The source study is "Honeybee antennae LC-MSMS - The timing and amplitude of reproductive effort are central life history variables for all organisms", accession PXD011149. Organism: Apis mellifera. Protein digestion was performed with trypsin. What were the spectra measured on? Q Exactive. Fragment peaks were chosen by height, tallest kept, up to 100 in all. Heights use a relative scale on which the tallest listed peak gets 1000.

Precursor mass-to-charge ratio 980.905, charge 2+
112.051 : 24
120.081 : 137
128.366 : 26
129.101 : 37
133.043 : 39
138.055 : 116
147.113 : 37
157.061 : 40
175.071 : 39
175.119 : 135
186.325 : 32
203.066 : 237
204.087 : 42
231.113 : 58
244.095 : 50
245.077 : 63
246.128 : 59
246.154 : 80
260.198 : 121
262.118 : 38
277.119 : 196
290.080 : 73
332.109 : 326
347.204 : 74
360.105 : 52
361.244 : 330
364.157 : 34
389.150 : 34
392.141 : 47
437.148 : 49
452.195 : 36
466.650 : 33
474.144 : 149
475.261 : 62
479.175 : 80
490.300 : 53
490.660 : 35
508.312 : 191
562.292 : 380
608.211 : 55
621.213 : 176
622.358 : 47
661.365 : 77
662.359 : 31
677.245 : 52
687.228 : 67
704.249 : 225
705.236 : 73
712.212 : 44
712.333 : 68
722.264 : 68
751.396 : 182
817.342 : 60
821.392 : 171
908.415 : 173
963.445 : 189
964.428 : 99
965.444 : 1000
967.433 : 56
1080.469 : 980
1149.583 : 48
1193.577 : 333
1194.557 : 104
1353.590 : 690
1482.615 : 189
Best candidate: SDEFEC(cam)LDGSC(cam)VSQTAR
Probability correct: 0.99
Mods: carbamidomethylation on C6 and carbamidomethylation on C11
Molecular formula: C77H121N23O33S2
Explained intensity: 64%
Cleavages seen: 15 of 16
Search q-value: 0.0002
Protein match: Basement membrane-specific heparan sulfate proteoglycan core protein isoform X32 (LOC409722, A0A7M7MMJ1)
Protein positions: 520-536
Taxon: Apis mellifera
Neutral mass: 1959.795 Da
Residues whose order the peaks leave open: S1-D2
Fragment assignments: 175.119 y1; 246.154 y2; 347.204 y3; 475.261 y4; 562.292 y5; 661.365 y6; 821.392 y7; 908.415 y8; 965.444 y9; 1080.469 y10; 1193.577 y11; 1353.590 y12; 1482.615 y13; 203.066 b2; 332.109 b3; 479.175 b4; 608.211 b5; 175.071 a2; 245.077 int DE; 277.119 int EF; 290.080 int EC(cam); 389.150 int C(cam)LD; 392.141 int DEF; 437.148 int FEC(cam); 120.081 immonium F; 133.043 immonium C(cam)